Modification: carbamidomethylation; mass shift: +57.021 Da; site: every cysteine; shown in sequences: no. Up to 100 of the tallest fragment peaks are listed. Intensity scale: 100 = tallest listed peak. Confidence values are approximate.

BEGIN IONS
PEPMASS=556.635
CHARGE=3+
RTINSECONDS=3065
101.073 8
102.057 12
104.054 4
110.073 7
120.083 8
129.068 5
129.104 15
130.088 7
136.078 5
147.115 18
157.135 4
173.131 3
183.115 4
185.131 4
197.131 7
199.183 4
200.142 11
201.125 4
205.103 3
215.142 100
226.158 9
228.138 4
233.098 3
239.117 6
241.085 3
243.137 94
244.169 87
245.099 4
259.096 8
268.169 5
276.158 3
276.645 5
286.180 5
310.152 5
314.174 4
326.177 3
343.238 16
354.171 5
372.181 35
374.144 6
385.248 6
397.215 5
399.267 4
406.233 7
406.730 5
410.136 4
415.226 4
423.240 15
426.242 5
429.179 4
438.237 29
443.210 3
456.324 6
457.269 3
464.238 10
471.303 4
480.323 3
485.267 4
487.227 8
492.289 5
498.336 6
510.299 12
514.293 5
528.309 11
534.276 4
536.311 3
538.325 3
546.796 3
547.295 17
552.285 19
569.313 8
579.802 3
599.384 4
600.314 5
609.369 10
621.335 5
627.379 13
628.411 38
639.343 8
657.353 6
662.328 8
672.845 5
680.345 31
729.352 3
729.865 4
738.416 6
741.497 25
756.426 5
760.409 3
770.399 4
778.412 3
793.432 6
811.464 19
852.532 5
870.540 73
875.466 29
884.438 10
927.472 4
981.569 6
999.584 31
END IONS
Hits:
#1 HTALEQLPM(ox)ELIEK | almost certain
Molecular formula: C73H122N18O24S
Theoretical neutral mass: 1666.8600 Da
Source protein: Fe-S cluster assembly protein SufD (sufD, A0AAW9JWN3)
Position in protein: 90-103
Neutral mass: 1666.883 Da
Residues whose order the peaks leave open: H1-T2, M9-I12
What each peak is: [(101.073, "imm. Q"), (102.057, "imm. E"), (104.054, "imm. M"), (110.073, "imm. H"), (129.104, "y(1)-H2O"), (130.088, "y(1)-NH3"), (147.115, "y(1)"), (239.117, "b(2)"), (276.158, "y(2)"), (276.645, "b(5)++"), (310.152, "b(3)"), (397.215, "b(7)++"), (423.240, "b(4)"), (438.237, "y(7)++"), (534.276, "b(5)-H2O"), (552.285, "b(5)"), (662.328, "b(6)-H2O"), (680.345, "b(6)"), (778.412, "y(6)"), (793.432, "b(7)"), (811.464, "y(7)-CH4SO"), (875.466, "y(7)")]
Looks chimeric with: IEELATLVPK/2 at m/z 556.84, with b(2) 243.137, y(2) 244.169, y(3) 343.238, b(3) 372.181, y(4) 456.324, b(4) 485.267, y(6) 628.411, b(6) 657.353, y(7) 741.497, y(8) 870.540, y(9) 999.584

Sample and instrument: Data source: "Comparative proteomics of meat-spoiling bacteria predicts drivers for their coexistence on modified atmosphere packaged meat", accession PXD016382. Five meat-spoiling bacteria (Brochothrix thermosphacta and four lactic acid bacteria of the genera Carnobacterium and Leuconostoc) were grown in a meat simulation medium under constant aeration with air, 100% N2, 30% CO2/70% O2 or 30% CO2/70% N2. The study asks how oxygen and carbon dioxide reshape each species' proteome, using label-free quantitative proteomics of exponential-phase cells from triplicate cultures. Experimental condition: material: bacterial cells; medium: meat simulation medium; time: exponential growth phase. The enzyme used for digestion was trypsin. Peptides were fragmented with HCD and the spectra were recorded on Q Exactive HF-X.